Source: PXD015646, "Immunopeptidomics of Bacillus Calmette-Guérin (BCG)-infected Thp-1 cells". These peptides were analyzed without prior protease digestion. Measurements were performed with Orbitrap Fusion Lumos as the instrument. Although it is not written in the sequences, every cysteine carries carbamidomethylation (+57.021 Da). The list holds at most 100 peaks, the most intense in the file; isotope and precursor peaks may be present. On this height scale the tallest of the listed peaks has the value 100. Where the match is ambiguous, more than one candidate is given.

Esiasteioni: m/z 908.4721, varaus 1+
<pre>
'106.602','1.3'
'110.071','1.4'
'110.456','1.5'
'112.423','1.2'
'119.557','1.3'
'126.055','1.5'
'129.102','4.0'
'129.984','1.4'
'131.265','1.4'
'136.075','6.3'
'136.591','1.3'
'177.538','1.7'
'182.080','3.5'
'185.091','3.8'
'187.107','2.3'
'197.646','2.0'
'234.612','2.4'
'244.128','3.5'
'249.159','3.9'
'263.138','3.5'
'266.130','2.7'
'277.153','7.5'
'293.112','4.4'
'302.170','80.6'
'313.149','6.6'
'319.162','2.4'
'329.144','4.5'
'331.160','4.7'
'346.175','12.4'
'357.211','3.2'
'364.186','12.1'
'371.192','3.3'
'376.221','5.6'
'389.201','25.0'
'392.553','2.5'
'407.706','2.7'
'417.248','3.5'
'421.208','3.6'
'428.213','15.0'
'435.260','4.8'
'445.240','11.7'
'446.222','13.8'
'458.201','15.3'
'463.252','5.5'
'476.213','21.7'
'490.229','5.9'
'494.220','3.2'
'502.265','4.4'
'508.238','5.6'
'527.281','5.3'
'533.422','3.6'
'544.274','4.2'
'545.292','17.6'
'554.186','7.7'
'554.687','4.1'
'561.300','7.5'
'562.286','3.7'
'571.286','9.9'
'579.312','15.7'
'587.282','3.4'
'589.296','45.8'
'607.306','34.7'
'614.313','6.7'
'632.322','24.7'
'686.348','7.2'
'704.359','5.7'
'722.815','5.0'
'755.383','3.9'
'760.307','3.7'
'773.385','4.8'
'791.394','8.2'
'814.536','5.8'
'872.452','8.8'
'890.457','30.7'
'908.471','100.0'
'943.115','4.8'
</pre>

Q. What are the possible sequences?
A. YLSVGSPSV [99%]

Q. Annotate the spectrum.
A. 136.08 is Y immonium, 185.09 is internal SP, 187.11 is y2-H2O, 244.13 is internal SVG, 249.16 is a2, 277.15 is b2, 302.17 is y3, 329.14 is internal GSPS, 331.16 is internal SVGS, 357.21 is internal LSVG, 364.19 is b3, 371.19 is y4-H2O, 389.20 is y4, 428.21 is y5-H2O, 435.26 is a4, 445.24 is b4-H2O, 446.22 is y5, 463.25 is b4, 502.27 is b5-H2O, 527.28 is y6-H2O, 545.29 is y6, 579.31 is a6, 589.30 is b6-H2O, 607.31 is b6, 614.31 is y7-H2O, 632.32 is y7, 686.35 is b7-H2O, 704.36 is b7, 773.39 is b8-H2O, 791.39 is b8, 890.46 is precursor-H2O, 908.47 is precursor